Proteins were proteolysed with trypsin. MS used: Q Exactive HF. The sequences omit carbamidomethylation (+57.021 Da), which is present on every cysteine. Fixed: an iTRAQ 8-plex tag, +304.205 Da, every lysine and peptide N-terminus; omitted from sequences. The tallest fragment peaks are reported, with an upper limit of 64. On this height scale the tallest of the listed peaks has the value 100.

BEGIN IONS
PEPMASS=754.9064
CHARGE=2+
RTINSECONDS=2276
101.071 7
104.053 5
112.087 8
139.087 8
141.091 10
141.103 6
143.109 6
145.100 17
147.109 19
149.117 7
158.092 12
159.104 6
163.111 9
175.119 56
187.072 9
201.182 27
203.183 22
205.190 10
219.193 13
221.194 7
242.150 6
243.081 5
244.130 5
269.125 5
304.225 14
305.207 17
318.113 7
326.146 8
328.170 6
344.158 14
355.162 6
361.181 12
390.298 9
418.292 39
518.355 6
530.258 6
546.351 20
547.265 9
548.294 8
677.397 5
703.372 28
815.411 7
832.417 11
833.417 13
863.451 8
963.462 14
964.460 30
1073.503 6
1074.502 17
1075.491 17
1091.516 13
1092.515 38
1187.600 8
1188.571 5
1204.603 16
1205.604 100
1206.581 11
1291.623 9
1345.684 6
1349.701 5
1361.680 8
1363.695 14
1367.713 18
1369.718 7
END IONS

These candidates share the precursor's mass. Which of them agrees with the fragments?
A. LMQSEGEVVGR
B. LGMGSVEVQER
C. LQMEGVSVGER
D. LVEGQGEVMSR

C, peptide LQMEGVSVGER. Matched fragment ions of the b and y series: 5 for A, 3 for B, 10 for C and 3 for D.

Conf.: near certain, 99%
Labelled peaks: 101.071 (immonium Q) | 104.053 (immonium M) | 112.087 (immonium R-NH3) | 158.092 (y1-NH3) | 175.119 (y1) | 244.130 (int. GVS) | 318.113 (int. MEG) | 344.158 (y3-NH3) | 361.181 (y3) | 390.298 (a1) | 418.292 (b1) | 518.355 (a2) | 530.258 (y5-NH3) | 546.351 (b2) | 677.397 (b3) | 703.372 (y7) | 832.417 (y8) | 863.451 (b5) | 963.462 (y9) | 1073.503 (y10-H2O) | 1074.502 (y10-NH3) | 1091.516 (y10)